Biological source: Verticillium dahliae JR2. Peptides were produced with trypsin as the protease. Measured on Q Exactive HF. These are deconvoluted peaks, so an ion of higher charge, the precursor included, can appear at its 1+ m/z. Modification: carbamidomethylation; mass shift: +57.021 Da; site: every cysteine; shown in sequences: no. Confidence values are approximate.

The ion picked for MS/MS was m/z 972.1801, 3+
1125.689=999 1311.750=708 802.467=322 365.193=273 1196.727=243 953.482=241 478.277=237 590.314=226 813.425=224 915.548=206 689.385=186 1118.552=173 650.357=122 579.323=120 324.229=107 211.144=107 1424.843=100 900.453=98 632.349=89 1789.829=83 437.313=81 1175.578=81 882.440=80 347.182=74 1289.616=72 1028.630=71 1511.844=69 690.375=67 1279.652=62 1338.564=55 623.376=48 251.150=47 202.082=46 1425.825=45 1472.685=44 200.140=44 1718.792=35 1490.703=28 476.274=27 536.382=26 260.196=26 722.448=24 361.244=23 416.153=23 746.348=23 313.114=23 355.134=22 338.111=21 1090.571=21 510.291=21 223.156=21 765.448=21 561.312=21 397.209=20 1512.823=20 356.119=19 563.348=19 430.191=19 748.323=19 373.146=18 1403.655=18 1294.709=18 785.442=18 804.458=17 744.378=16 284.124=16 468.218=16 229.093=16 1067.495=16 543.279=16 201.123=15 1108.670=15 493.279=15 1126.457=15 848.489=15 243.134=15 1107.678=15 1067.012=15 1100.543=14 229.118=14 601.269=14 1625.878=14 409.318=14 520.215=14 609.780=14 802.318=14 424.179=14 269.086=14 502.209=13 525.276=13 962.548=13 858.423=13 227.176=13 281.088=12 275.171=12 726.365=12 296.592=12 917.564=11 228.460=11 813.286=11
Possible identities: {"NIHITAYSAFGNNSIDAPLLLVNDTIK": "near certain"}
Modifications: none
Calculated monoisotopic mass: 2913.5236 Da
Mass error: -1.8 ppm
Matched intensity: 87%
Cleavages seen: 22 of 26
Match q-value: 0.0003
Order taken from the database: N1-H3, A9-F10, I26-K27
Assignments: 260.196: y2+, 361.244: y3+, 476.274: y4+, 590.314: y5+, 689.385: y6+, 802.467: y7+, 915.548: y8+, 1028.630: y9+, 1125.689: y10+, 563.348: y10++, 1196.727: y11+, 1311.750: y12+, 1424.843: y13+, 1511.844: y14+, 365.193: b3+, 478.277: b4+, 579.323: b5+, 650.357: b6+, 813.425: b7+, 900.453: b8+, 1118.552: b10+, 1175.578: b11+, 1289.616: b12+, 1403.655: b13+, 1490.703: b14+, 1718.792: b16+, 1789.829: b17+, 785.442: y7-NH3+, 1107.678: y10-H2O+, 1108.670: y10-NH3+, 1294.709: y12-NH3+, 804.458: y15-H2O++, 347.182: b3-H2O+, 561.312: b5-H2O+, 632.349: b6-H2O+, 882.440: b8-H2O+, 953.482: b9-H2O+, 1100.543: b10-H2O+, 1472.685: b14-H2O+, 200.140: a2+, 1090.571: a10+, 201.123: int(SI), 202.082: int(NS), 211.144: int(PL), 223.156: int(IH-CO), 227.176: int(LL), 229.093: int(NN), 229.118: int(ID), 251.150: int(IH), 284.124: int(DAP), 324.229: int(PLL), 373.146: int(GNNS), 397.209: int(IDAP), 430.191: int(NSID), 437.313: int(PLLL), 536.382: int(PLLLV)